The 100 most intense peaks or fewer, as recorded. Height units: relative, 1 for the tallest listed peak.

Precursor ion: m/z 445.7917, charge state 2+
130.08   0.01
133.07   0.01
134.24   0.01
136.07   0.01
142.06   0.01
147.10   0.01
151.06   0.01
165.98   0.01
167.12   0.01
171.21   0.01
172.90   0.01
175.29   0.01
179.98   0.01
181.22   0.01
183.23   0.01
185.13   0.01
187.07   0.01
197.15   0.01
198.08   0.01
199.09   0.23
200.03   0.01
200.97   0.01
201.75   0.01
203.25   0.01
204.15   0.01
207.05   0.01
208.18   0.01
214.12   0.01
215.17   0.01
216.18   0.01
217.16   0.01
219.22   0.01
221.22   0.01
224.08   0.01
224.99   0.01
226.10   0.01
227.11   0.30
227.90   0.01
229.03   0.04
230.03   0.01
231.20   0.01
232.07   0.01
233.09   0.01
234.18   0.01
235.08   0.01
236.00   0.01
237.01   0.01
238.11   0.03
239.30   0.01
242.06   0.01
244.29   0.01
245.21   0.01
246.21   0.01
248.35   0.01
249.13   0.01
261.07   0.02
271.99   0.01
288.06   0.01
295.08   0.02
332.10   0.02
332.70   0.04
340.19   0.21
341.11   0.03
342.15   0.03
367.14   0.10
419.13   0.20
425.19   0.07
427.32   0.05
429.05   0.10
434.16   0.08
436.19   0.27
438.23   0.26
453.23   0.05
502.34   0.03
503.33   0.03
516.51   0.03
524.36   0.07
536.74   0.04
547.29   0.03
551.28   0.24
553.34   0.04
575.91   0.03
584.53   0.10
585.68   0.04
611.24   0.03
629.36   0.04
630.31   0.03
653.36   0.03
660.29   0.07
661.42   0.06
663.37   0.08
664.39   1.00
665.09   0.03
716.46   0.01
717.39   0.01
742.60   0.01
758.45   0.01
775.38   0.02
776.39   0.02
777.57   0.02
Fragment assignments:
238.11 y2
367.14 y3
438.23 y4
551.28 y5
664.39 y6
332.70 y6^2
227.11 b2
340.19 b3
453.23 b4
524.36 b5
653.36 b6
199.09 a2
Hits:
* IILLAEGR(+6) (99%)
Modifications: a heavy SILAC label on R8; Elemental formula: C34[13C]6H73N11O11; Monoisotopic mass: 889.5692 Da; Error: -0.4 ppm; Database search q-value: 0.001; Source protein: Adenosylhomocysteinase (AHCY, P23526); Neutral mass: 889.569 Da

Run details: Source organism: Homo sapiens. Conditions of this sample: strain: Flp-In T-REx 293; material: cells; time: 3 h induction. Protease for the digest: trypsin. The mass spectrometer was LTQ Orbitrap Elite. Expect fragment mass errors of up to 0.5 m/z.